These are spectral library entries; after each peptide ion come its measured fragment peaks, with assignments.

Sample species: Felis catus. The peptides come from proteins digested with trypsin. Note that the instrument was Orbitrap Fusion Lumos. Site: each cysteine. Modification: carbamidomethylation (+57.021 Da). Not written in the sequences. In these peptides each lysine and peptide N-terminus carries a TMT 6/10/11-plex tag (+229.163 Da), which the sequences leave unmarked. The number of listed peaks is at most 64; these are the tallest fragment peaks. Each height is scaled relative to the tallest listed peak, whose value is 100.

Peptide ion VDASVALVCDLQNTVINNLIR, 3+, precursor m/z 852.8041
120.080;12
133.042;9 imm. C(cam)
133.086;7
175.118;28 y1
178.241;12
197.128;9
216.097;9
229.117;10
230.170;25 cleaved tag
276.064;22
288.202;12 y2
342.176;12 int INN
342.198;11
342.701;15
351.203;7
375.134;10 int VCD
376.275;29
386.723;16
389.149;10 int CDL
443.264;11
443.766;12
444.266;21 b2
450.271;10
451.745;10
489.360;12
584.322;12 b4-H2O
602.332;29 b4
629.372;16 y5
642.418;9
643.418;14
673.369;11
701.402;40 b5
742.455;26 y6
755.445;17
772.365;10
772.438;100 b6
782.534;8
786.454;16
794.347;10
805.428;25
841.525;17 y7
844.512;11
885.522;56 b7
886.525;57 b7 iso1
899.542;9
942.571;12 y8
943.570;21
965.575;7
970.570;22
984.588;18 b8
985.592;25
1001.543;12
1039.596;7 y9-NH3
1040.588;12
1056.610;26 y9
1057.614;35
1114.628;8
1166.666;8 y10-H2O
1168.648;9
1184.670;9 y10
1186.675;15
1260.654;15
1574.814;13
1825.478;8
ID confidence: 0.99

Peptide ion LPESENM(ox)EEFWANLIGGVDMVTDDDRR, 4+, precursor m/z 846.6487
102.055;12 imm. E
107.296;8
109.480;9
111.024;9
120.080;39 imm. F
136.075;10
148.927;11
154.628;11
159.091;57 imm. W
166.371;12
175.118;45 y1
178.238;47
184.440;13
186.087;12 int AN
215.563;13
217.083;12 int ES
230.169;37 cleaved tag
262.085;13 int NM(ox)
279.316;13
287.716;14
313.209;17 y2-H2O
331.219;38 y2
343.253;60 b1
376.274;17
450.239;16
504.230;21 y8^2+
523.754;43
561.270;18 y4
569.349;30 b3
584.059;13
604.500;16
612.778;16
632.804;17
668.302;57 y12^2+
724.842;40 y13^2+
725.344;42 y13^2+ iso1
742.416;17
785.423;60 b5
830.387;17
838.400;28 y15^2+
840.923;16
873.923;52 y16^2+
874.424;69 y16^2+ iso1
899.464;37 b6
966.963;43 y17^2+
967.463;100
989.327;18
1040.499;29 y18^2+
1041.001;59 y18^2+ iso1
1105.512;27
1304.577;19 b9
1989.111;16
ID confidence: 0.99

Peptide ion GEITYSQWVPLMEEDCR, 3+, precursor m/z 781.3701
101.071;4 imm. Q
110.071;4
120.080;7
123.950;3
132.080;3
133.043;3 imm. C(cam)
133.700;3
136.075;24 imm. Y
138.526;3
147.100;3
154.467;3
155.465;3
158.092;4 y1-NH3
159.084;4
159.091;62 imm. W
175.118;5 y1
182.567;3
183.149;12 int PL-CO
200.862;3
202.814;3
211.143;13 int PL
216.097;4 int SQ
219.902;4
221.426;3
230.169;13 cleaved tag
248.180;6
292.112;4
300.177;5
308.899;3
335.149;42 y2
349.693;5
373.745;4
376.275;8
388.213;5
399.172;6
407.269;3
416.232;7 b2
440.239;4
525.225;4 y8^2+
529.317;19 b3
579.220;5 y4
579.755;5
612.353;15 b4-H2O
630.364;30 b4
708.260;7 y5
749.434;21
775.412;5 b5-H2O
793.426;19 b5
839.298;18 y6
862.449;8 b6-H2O
880.456;13 b6
897.483;10
952.383;9 y7
980.517;7 a7
990.505;13 b7-H2O
1008.517;57 b7
1049.435;100 y8
1065.544;4
1148.504;12 y9
1164.612;5
1166.601;5 a8
1194.594;10 b8
1293.657;6 b9
1334.590;5 y10
ID confidence: 0.99

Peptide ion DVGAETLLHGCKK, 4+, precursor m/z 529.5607
102.054;3 imm. E
110.071;17 imm. H
120.080;3
175.118;2
230.169;12 cleaved tag
251.149;3 int LH
343.253;7
345.195;3 b1
362.884;6
363.218;36 y5^3+
376.274;7 y1
389.234;2
392.704;7
400.274;4
400.913;5 y6^3+
401.710;5
416.267;2 a2
428.262;4
438.607;3 y7^3+
444.265;3 b2
444.300;12
447.284;9 y3^2+
449.245;2
466.767;2
472.291;4 y8^3+
473.327;2
475.293;14
475.795;78 y4^2+
485.282;2
486.284;3
501.286;8 b3
501.320;3
511.813;2
512.315;2
524.805;2
525.056;7 precursor-H2O^4+
543.823;15
544.324;100 y5^2+
572.320;16 b4
591.015;2 y12^3+
600.365;7
600.866;41 y6^2+
653.032;3
653.701;9
657.408;11 y7^2+
673.367;3 a5
676.358;6
701.364;27 b5
707.931;6 y8^2+
758.386;3
784.400;16 b6-H2O
794.458;4
795.466;6
801.408;3
802.411;34 b6
836.479;3 y11^2+
887.500;2 a7
897.485;8 b7-H2O
915.494;22 b7
931.516;7
932.524;8
950.583;3 y4
1028.578;14 b8
1044.600;3
ID confidence: 0.99